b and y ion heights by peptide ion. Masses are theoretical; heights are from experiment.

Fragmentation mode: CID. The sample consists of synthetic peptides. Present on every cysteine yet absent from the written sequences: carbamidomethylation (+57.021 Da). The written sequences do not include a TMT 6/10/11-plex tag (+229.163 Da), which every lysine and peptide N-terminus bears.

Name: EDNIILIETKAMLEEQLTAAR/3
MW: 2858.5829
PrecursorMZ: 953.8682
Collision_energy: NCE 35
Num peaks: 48
317.193 3 y3
330.195 3 y6²⁺
359.213 12 b1
418.241 7 y4
459.238 6 y8²⁺
474.240 48 b2
515.780 2 y9²⁺
531.325 10 y5
581.300 3 y10²⁺
588.283 37 b3
616.819 3 y11²⁺
659.383 64 y6
701.367 51 b4
788.426 48 y7
795.448 20 y12²⁺
814.451 83 b5
845.972 53 y13²⁺
850.006 95 b11²⁺
910.493 67 y14²⁺
915.526 67 b12²⁺
917.469 56 y8
927.535 62 b6
967.035 20 y15²⁺
972.068 56 b13²⁺
1023.577 26 y16²⁺
1030.553 28 y9
1036.589 62 b14²⁺
1040.619 30 b7
1080.119 23 y17²⁺
1101.111 35 b15²⁺
1136.661 29 y18²⁺
1161.593 35 y10
1165.140 43 b16²⁺
1169.661 33 b8
1193.682 100 y19²⁺
1221.682 30 b17²⁺
1232.630 48 y11
1251.196 43 y20²⁺
1270.709 8 b9
1272.206 14 b18²⁺
1307.724 10 b19²⁺
1343.243 45 b20²⁺
1589.888 7 y12
1627.967 1 b10
1690.936 7 y13
1819.979 6 y14
1933.063 1 y15
1943.129 1 b13

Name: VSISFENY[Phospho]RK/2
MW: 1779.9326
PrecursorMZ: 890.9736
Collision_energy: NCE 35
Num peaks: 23
329.239 51 b1
376.276 66 y1
416.271 65 b2
509.750 2 y5²⁺
529.355 60 b3
532.377 14 y2
583.284 5 y6²⁺
616.387 44 b4
626.800 16 y7²⁺
683.342 15 y8²⁺
703.339 23 b9²⁺
726.858 99 y9²⁺
763.455 71 b5
775.406 20 y3
892.498 8 b6
1006.541 17 b7
1018.492 7 y5
1165.560 47 y6
1249.570 7 b8
1252.593 100 y7
1365.677 31 y8
1405.672 29 b9
1452.709 73 y9

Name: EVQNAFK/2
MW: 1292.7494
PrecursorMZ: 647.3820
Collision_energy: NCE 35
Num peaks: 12
359.213 100 b1
376.276 58 y1
458.281 56 b2
523.344 72 y2
586.340 57 b3
594.381 48 y3
700.383 46 b4
708.424 72 y4
771.420 57 b5
836.483 64 y5
918.488 49 b6
935.551 87 y6

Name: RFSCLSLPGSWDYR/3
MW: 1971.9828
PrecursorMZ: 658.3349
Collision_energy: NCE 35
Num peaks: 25
338.182 63 y2
390.705 3 b4²⁺
440.701 11 y7²⁺
447.247 3 b5²⁺
453.209 1 y3
490.763 18 b6²⁺
497.243 2 y8²⁺
533.340 9 b2
547.305 30 b7²⁺
595.831 2 b8²⁺
620.372 2 b3
624.342 7 b9²⁺
639.289 7 y4
667.858 3 b10²⁺
726.321 2 y5
760.898 2 b11²⁺
783.342 7 y6
818.411 100 b12²⁺
880.395 29 y7
893.486 1 b5
899.943 3 b13²⁺
980.518 5 b6
993.479 1 y8
1080.511 1 y9
1093.603 14 b7

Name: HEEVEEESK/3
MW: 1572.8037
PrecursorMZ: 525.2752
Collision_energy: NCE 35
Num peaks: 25
232.158 3 y2²⁺
248.639 8 b2²⁺
296.679 4 y3²⁺
313.161 7 b3²⁺
361.200 4 y4²⁺
362.695 19 b4²⁺
367.229 7 b1
376.276 46 y1
425.721 8 y5²⁺
427.216 48 b5²⁺
463.308 66 y2
475.256 11 y6²⁺
491.738 100 b6²⁺
496.272 12 b2
539.777 1 y7²⁺
556.259 99 b7²⁺
592.350 36 y3
599.775 41 b8²⁺
604.298 13 y8²⁺
625.314 12 b3
721.393 17 y4
724.383 21 b4
850.436 4 y5
853.425 15 b5
982.468 4 b6

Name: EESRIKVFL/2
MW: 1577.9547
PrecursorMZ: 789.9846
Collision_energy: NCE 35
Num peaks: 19
359.213 8 b1
368.252 1 y4²⁺
378.239 6 y3
488.255 12 b2
502.845 2 y6²⁺
546.361 45 y7²⁺
575.287 2 b3
601.369 36 b6²⁺
610.882 32 y8²⁺
650.903 43 b7²⁺
724.437 100 b8²⁺
731.389 11 b4
735.497 11 y4
844.473 3 b5
848.581 7 y5
1004.682 2 y6
1091.714 16 y7
1220.756 4 y8
1300.799 1 b7

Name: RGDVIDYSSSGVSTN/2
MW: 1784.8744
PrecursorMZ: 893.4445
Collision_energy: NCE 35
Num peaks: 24
386.271 4 b1
443.293 12 b2
477.230 2 y5
524.785 4 b7²⁺
558.320 31 b3
564.262 6 y6
568.301 2 b8²⁺
611.817 16 b9²⁺
651.294 18 y7
655.333 14 b10²⁺
657.388 10 b4
683.844 71 b11²⁺
733.378 100 b12²⁺
770.472 35 b5
776.894 37 b13²⁺
827.418 57 b14²⁺
901.390 4 y9
1016.417 2 y10
1048.562 12 b7
1135.594 10 b8
1228.569 4 y12
1366.680 2 b11
1465.748 14 b12
1552.781 4 b13